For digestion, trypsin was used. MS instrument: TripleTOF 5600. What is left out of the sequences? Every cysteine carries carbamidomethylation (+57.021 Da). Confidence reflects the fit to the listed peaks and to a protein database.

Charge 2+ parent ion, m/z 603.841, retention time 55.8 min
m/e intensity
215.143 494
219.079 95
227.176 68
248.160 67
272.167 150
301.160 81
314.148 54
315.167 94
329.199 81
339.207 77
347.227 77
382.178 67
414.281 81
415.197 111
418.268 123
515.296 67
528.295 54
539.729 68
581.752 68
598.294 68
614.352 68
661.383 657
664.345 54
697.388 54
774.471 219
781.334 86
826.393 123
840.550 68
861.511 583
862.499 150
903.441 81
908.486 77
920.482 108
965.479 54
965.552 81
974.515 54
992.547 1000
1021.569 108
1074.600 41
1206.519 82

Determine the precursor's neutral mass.
Multiplying (m/z − 1.00728) by 2 gives a neutral mass of 1205.667 Da.

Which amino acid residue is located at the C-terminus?
Lysine, i.e. K.

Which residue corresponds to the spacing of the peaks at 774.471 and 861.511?
The two peaks differ by 87.040; this matches serine (S), residue mass 87.032.

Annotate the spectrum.
y2 +TK (248.160); y3 +V (347.227); y4 +A (418.268); y7 +GSV (661.383); y8 +L (774.471); y9 +S (861.511); y10 +M (992.547); b2 +TL (215.143); y10-H2O (974.515); b4-H2O (415.197); b5-H2O (528.295); int(MS) (219.079); int(GSVA) (315.167)

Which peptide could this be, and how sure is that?
* TLMSLGSVAVTK: very high

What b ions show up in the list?
b2.

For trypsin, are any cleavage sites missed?
No site was missed.

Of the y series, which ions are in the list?
y2, y3, y4, y7, y8, y9 and y10.

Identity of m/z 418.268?
What appears at m/z 418.268 is y4, namely the last 4 residues (AVTK), charge 1+.